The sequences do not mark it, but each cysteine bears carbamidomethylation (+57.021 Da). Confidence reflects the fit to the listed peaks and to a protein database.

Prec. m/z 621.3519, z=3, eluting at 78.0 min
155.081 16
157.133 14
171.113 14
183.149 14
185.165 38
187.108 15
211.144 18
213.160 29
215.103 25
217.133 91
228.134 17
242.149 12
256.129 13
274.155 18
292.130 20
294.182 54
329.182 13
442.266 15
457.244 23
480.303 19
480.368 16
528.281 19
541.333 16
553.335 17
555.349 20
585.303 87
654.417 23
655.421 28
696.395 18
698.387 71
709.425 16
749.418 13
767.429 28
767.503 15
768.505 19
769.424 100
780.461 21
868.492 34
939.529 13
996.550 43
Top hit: VDPLTIGAVGAVALGAYFK [99%]
Calculated mass: 1861.0349 Da | Precursor mass error: -0.6 ppm | Share of listed intensity explained: 61% | Cleavages seen: 12 of 18
Fragment ions: 294.182 is y2, 457.244 is y3, 528.281 is y4, 585.303 is y5, 698.387 is y6, 769.424 is y7, 868.492 is y8, 939.529 is y9, 996.550 is y10, 215.103 is b2, 696.395 is b7, 767.429 is b8, 256.129 is y4-NH3 2+, 749.418 is b8-H2O, 187.108 is a2, 171.113 is IG internal, 183.149 is PL-CO internal, 211.144 is PL internal, 228.134 is GAV internal, 242.149 is IGA internal, 292.130 is GAY internal, 553.335 is PLTIGA internal

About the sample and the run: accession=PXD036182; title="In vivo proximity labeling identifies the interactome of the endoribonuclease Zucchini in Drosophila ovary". Organism: Drosophila melanogaster. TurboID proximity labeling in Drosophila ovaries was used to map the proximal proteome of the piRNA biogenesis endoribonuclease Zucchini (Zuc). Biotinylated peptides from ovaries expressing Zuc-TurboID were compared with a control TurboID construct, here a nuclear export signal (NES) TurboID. Recorded for this sample: material: ovary; genotype: transgenic Zucchini-TurboID; treatment: bait: Zucchini-TurboID; extract: streptavidin-enriched biotinylated peptides. Digestion: trypsin. Spectra were recorded on Orbitrap Eclipse using HCD fragmentation.